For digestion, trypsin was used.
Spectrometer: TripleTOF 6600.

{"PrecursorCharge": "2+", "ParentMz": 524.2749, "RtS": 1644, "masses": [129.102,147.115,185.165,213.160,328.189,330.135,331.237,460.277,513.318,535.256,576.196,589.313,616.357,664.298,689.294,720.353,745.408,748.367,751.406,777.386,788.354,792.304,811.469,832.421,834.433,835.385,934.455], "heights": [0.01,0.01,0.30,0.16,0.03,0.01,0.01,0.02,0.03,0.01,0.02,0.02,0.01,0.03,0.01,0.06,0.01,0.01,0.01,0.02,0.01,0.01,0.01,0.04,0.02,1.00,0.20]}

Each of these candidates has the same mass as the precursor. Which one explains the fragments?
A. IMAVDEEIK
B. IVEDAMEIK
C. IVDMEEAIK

Best fit: C
b and y ions matched to peaks: 3 for A, 5 for B and 10 for C.

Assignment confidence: 99%
What each peak is:
- y7, 835.385
- a2, 185.165
- y8, 934.455
- b2, 213.160
- y6, 720.353
- b3, 328.189
- y5, 589.313
- y4, 460.277
- y1-H2O, 129.102
- y1, 147.115
- y3, 331.237
- b7, 788.354